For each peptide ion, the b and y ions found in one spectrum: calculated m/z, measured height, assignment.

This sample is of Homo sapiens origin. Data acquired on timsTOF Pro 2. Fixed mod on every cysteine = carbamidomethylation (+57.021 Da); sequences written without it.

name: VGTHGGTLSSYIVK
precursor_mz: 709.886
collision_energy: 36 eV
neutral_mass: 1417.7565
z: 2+
peaks:
- [246.181, 164, "y2"]
- [359.265, 607, "y3"]
- [395.204, 519, "b4"]
- [452.225, 493, "b5"]
- [509.247, 303, "b6"]
- [522.329, 329, "y4"]
- [609.361, 379, "y5"]
- [610.294, 139, "b7"]
- [696.393, 126, "y6"]
- [723.378, 493, "b8"]
- [809.477, 480, "y7"]
- [810.410, 746, "b9"]
- [897.442, 999, "b10"]
- [910.524, 696, "y8"]
- [967.546, 126, "y9"]
- [1024.567, 923, "y10"]
- [1060.506, 291, "b11"]
- [1161.626, 266, "y11"]
- [1173.590, 354, "b12"]
- [1262.674, 126, "y12"]
- [1272.658, 139, "b13"]

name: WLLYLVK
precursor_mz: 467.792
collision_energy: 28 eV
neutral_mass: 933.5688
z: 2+
peaks:
- [246.181, 936, "y2"]
- [300.171, 872, "b2"]
- [359.265, 190, "y3"]
- [522.329, 602, "y4"]
- [635.413, 999, "y5"]
- [748.497, 888, "y6"]

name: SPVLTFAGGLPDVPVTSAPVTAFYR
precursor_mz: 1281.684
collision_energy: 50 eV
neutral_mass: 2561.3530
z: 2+
peaks:
- [645.361, 213, "b6"]
- [773.419, 344, "b8"]
- [853.457, 999, "y7"]
- [943.525, 180, "b10"]
- [1308.695, 426, "y12"]

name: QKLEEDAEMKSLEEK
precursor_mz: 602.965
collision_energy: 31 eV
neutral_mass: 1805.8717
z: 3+
peaks:
- [370.245, 208, "b3"]
- [432.728, 677, "y7^2+"]
- [605.314, 759, "y5"]
- [719.324, 999, "y12^2+"]
- [733.409, 270, "y6"]
- [864.450, 260, "y7"]
- [993.492, 229, "y8"]
- [1308.599, 260, "y11"]